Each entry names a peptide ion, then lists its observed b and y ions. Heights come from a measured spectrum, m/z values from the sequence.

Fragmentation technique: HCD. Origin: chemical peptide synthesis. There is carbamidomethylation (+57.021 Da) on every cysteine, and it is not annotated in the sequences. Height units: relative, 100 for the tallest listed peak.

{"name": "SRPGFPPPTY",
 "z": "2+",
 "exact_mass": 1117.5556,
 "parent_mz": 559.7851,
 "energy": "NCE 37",
 "ions": {"182.081": [14.32, "y1+"], "244.140": [9.17, "b2+"], "273.145": [4.22, "b5++"], "283.129": [2.94, "y2+"], "321.672": [34.59, "b6++"], "341.193": [1.12, "b3+"], "370.198": [17.14, "b7++"], "380.182": [7.68, "y3+"], "398.215": [5.36, "b4+"], "418.724": [2.37, "b8++"], "469.248": [0.44, "b9++"], "477.234": [28.56, "y4+"], "545.283": [100.00, "b5+"], "574.287": [12.63, "y5+"], "642.336": [15.56, "b6+"], "739.389": [3.25, "b7+"], "937.489": [3.60, "b9+"]}}

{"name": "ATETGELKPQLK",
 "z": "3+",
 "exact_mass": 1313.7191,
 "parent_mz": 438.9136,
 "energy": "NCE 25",
 "ions": {"147.113": [6.12, "y1+"], "173.092": [19.76, "b2+"], "243.158": [0.84, "y4++"], "260.197": [1.85, "y2+"], "363.747": [4.79, "y6++"], "456.779": [14.55, "y8++"], "485.308": [15.83, "y4+"], "507.303": [40.58, "y9++"], "528.272": [1.03, "b10++"], "571.824": [100.00, "y10++"], "622.348": [46.07, "y11++"], "726.487": [4.45, "y6+"], "855.530": [0.87, "y7+"], "912.551": [4.36, "y8+"], "1013.599": [1.96, "y9+"]}}

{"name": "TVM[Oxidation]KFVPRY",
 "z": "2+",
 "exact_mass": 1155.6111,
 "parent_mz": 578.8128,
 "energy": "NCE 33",
 "ions": {"182.081": [33.35, "y1+"], "201.123": [25.05, "b2+"], "338.182": [3.06, "y2+"], "348.159": [8.17, "b3+"], "405.237": [4.76, "y6++"], "435.235": [37.57, "y3+"], "476.254": [1.73, "b4+"], "478.755": [43.29, "y7++"], "528.289": [5.53, "y8++"], "534.303": [35.99, "y4+"], "623.322": [4.80, "b5+"], "681.372": [100.00, "y5+"], "722.391": [2.73, "b6+"], "809.467": [48.66, "y6+"], "956.502": [18.07, "y7+"]}}

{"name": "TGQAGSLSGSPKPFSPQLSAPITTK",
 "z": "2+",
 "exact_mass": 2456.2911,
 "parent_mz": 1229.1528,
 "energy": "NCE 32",
 "ions": {"147.113": [6.19, "y1+"], "159.076": [1.95, "b2+"], "248.160": [9.68, "y2+"], "287.135": [11.34, "b3+"], "349.208": [42.94, "y3+"], "358.172": [6.52, "b4+"], "415.194": [2.10, "b5+"], "462.292": [1.95, "y4+"], "502.226": [5.44, "b6+"], "559.345": [100.00, "y5+"], "615.310": [5.35, "b7+"], "630.382": [18.32, "y6+"], "702.342": [6.13, "b8+"], "717.414": [22.17, "y7+"], "759.363": [2.69, "b9+"], "806.459": [1.84, "y15++"], "814.407": [3.76, "b17++"], "830.498": [6.50, "y8+"], "846.395": [12.29, "b10+"], "870.949": [2.20, "b18++"], "878.486": [2.75, "y17++"], "914.465": [2.13, "b19++"], "922.002": [2.76, "y18++"], "949.984": [1.96, "b20++"], "978.544": [2.60, "y19++"], "998.510": [2.26, "b21++"], "1022.060": [2.86, "y20++"], "1050.570": [6.50, "y21++"], "1055.609": [27.49, "y10+"], "1071.543": [6.05, "b12+"], "1086.089": [5.13, "y22++"], "1142.642": [11.93, "y11+"], "1150.118": [1.40, "y23++"], "1178.629": [1.71, "y24++"], "1315.664": [4.35, "b14+"], "1386.763": [31.47, "y13+"], "1402.696": [6.86, "b15+"], "1611.911": [22.44, "y15+"], "1627.807": [3.00, "b17+"], "1698.943": [3.41, "y16+"], "1740.891": [3.99, "b18+"], "1755.964": [7.08, "y17+"], "1827.924": [3.75, "b19+"], "1898.961": [11.79, "b20+"], "1956.080": [1.68, "y19+"]}}

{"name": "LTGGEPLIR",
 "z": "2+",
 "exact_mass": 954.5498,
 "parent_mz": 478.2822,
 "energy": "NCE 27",
 "ions": {"175.119": [4.33, "y1+"], "215.139": [35.18, "b2+"], "249.674": [2.55, "y4++"], "288.203": [1.05, "y2+"], "329.182": [1.14, "b4+"], "371.216": [0.77, "y7++"], "401.287": [0.98, "y3+"], "421.740": [12.33, "y8++"], "458.225": [2.21, "b5+"], "498.340": [33.69, "y4+"], "627.382": [3.69, "y5+"], "684.404": [8.59, "y6+"], "741.425": [100.00, "y7+"], "842.473": [30.64, "y8+"]}}

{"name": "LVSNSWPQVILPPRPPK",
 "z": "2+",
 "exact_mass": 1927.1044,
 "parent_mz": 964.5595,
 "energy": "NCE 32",
 "ions": {"147.113": [0.86, "y1+"], "213.160": [5.39, "b2+"], "244.166": [1.53, "y2+"], "300.192": [1.39, "b3+"], "341.218": [7.97, "y3+"], "414.235": [1.47, "b4+"], "497.319": [3.14, "y4+"], "501.267": [7.42, "b5+"], "594.372": [5.04, "y5+"], "621.390": [7.42, "y11++"], "687.346": [4.35, "b6+"], "691.425": [100.00, "y6+"], "714.430": [2.76, "y12++"], "804.509": [22.07, "y7+"], "858.483": [1.30, "y15++"], "912.457": [0.94, "b8+"], "917.593": [19.31, "y8+"], "1011.526": [1.83, "b9+"], "1016.661": [8.75, "y9+"], "1124.610": [1.89, "b10+"], "1144.720": [5.52, "y10+"], "1237.694": [1.10, "b11+"], "1241.773": [90.19, "y11+"], "1427.852": [4.58, "y12+"], "1514.884": [2.25, "y13+"], "1587.901": [1.99, "b14+"], "1628.927": [0.78, "y14+"], "1715.959": [1.16, "y15+"]}}

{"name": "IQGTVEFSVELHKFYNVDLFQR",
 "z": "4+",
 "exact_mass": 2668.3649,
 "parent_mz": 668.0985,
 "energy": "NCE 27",
 "ions": {"175.119": [7.93, "y1+"], "242.150": [46.70, "b2+"], "299.171": [6.03, "b3+"], "303.178": [4.50, "y2+"], "450.246": [12.98, "y3+"], "563.330": [15.70, "y4+"], "570.298": [4.86, "y13+++"], "603.321": [9.60, "y14+++"], "632.332": [5.07, "y15+++"], "665.351": [8.78, "y10++"], "678.357": [30.35, "y5+"], "681.355": [10.24, "y16+++"], "724.369": [12.88, "y17+++"], "733.881": [16.26, "y11++"], "757.392": [18.82, "y18+++"], "775.398": [6.61, "b7+"], "777.425": [9.61, "y6+"], "790.423": [17.47, "y12++"], "791.074": [7.77, "y19+++"], "810.081": [100.00, "y20+++"], "852.768": [20.72, "y21+++"], "854.944": [25.24, "y13++"], "891.468": [9.05, "y7+"], "904.478": [13.32, "y14++"], "947.994": [16.08, "y15++"], "1021.528": [26.03, "y16++"], "1054.532": [9.35, "y8+"], "1086.050": [20.84, "y17++"], "1135.584": [6.70, "y18++"], "1201.600": [5.40, "y9+"]}}

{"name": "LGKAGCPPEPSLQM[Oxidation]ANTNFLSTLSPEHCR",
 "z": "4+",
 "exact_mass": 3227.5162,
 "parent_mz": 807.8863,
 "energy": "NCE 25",
 "ions": {"171.113": [11.98, "b2+"], "175.119": [18.48, "y1+"], "335.150": [9.91, "y2+"], "342.679": [20.96, "b7++"], "349.656": [20.42, "y5++"], "393.172": [23.29, "y6++"], "455.726": [14.99, "b9++"], "472.209": [22.96, "y3+"], "587.297": [95.26, "b6+"], "600.296": [9.48, "y10++"], "604.311": [11.58, "b12++"], "668.340": [21.74, "b13++"], "684.350": [19.09, "b7+"], "698.304": [100.00, "y5+"], "712.338": [12.63, "y18+++"], "730.851": [13.46, "y12++"], "741.858": [14.55, "b14++"], "773.700": [39.33, "y20+++"], "777.376": [12.40, "b15++"], "781.375": [21.85, "y13++"], "785.336": [99.02, "y6+"], "838.396": [33.76, "y14++"], "873.915": [49.27, "y15++"], "881.416": [27.49, "y23+++"], "898.420": [39.14, "y7+"], "910.445": [81.05, "b9+"], "941.943": [11.88, "b18++"], "947.433": [51.27, "y16++"], "965.465": [10.39, "b27+++"], "999.468": [36.23, "y8+"], "1011.462": [29.39, "y17++"], "1015.477": [24.41, "b19++"], "1068.004": [9.96, "y18++"], "1072.019": [8.61, "b20++"], "1086.500": [59.57, "y9+"], "1094.530": [21.11, "b11+"], "1160.047": [28.22, "y20++"], "1199.584": [20.17, "y10+"]}}